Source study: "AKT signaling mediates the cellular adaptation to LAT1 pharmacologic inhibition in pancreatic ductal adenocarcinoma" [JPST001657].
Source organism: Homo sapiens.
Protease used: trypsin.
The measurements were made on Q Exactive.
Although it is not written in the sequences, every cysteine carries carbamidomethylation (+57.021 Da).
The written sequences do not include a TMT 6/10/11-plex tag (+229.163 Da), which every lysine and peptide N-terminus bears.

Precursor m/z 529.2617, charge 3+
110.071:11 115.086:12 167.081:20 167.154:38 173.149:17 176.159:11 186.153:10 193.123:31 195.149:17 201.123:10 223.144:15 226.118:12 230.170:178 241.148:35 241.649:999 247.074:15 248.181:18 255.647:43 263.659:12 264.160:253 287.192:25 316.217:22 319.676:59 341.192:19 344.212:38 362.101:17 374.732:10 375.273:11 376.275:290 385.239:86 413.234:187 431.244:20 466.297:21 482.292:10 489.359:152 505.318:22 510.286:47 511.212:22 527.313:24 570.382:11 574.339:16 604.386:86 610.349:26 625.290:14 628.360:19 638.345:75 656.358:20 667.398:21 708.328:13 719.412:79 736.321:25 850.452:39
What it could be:
  GGS(ph)PQMDDIK | very strong, 99%
Formula: C58[13C]8H111N14[15N]2O24PS
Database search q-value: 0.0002
Protein match: Translation initiation factor eIF2B subunit epsilon (EIF2B5, Q13144)
Residues: 542-551
Organism: Homo sapiens
Order not shown by the fragments: P4-Q5
Labelled peaks:
230.17	intact tag
287.19	b1
316.22	a2
344.21	b2
362.10	internal MDD
376.28	y1
413.23	b3-H3PO4
489.36	y2
510.29	b4-H3PO4
511.21	b3
604.39	y3
638.35	b5-H3PO4
708.33	a5
719.41	y4
736.32	b5
850.45	y5